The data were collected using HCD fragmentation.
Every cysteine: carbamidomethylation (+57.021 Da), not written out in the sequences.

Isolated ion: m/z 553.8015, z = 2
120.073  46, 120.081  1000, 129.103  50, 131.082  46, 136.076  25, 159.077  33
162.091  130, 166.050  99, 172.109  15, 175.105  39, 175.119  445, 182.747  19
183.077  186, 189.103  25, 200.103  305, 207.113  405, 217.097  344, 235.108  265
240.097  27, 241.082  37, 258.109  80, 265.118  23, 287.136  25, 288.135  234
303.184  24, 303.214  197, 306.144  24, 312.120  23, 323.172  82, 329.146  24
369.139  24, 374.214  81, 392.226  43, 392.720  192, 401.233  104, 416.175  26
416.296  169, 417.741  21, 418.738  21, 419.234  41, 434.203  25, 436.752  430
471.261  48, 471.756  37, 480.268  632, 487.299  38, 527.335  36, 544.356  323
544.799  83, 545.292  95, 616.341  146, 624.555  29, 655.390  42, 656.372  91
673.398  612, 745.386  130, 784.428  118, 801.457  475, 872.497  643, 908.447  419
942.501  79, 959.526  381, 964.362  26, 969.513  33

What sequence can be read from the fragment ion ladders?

The precursor, m/z 553.8015 with charge state 2+, has neutral mass 1105.588 Da.

y series, read from the C-terminus, starting from water plus a proton (19.018):
y1 175.119: +156.101 = R
y2 303.214: +128.095 = K
y3 416.296: +113.082 = L/I
y4 544.356: +128.060 = Q
y5 673.398: +129.042 = E
y6 801.457: +128.059 = Q
y7 872.497: +71.040 = A
y8 959.526: +87.029 = S
Difference between MH+ and the last y ion: 147.07 = F

b series, read from the N-terminus, starting from a proton (1.007):
b2 235.108: +234.101 = possibly A + Y, or F + S, or H + P
b3 306.144: +71.036 = A
b4 434.203: +128.059 = Q

Matched peptide: FSAQEQLKR. Calculated mass: 1105.588 Da. Note that the steps do not separate L from I.

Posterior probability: 99%
Fragment matches: 175.119 [y1], 303.214 [y2], 416.296 [y3], 544.356 [y4], 673.398 [y5], 801.457 [y6], 401.233 [y6^2], 872.497 [y7], 436.752 [y7^2], 959.526 [y8], 480.268 [y8^2], 235.108 [b2], 306.144 [b3], 434.203 [b4], 527.335 [y4-NH3], 655.390 [y5-H2O], 656.372 [y5-NH3], 784.428 [y6-NH3], 392.226 [y6-H2O^2], 392.720 [y6-NH3^2], 942.501 [y8-NH3], 471.261 [y8-H2O^2], 471.756 [y8-NH3^2], 217.097 [b2-H2O], 288.135 [b3-H2O], 207.113 [a2], 544.799 [precursor-H2O^2], 545.292 [precursor-NH3^2], 131.082 [internal-SA-CO], 159.077 [internal-SA], 172.109 [internal-AQ-CO], 200.103 [internal-AQ], 240.097 [internal-QE-H2O], 258.109 [internal-QE], 287.136 [internal-SAQ], 329.146 [internal-AQE], 416.175 [internal-SAQE], 120.081 [F immonium]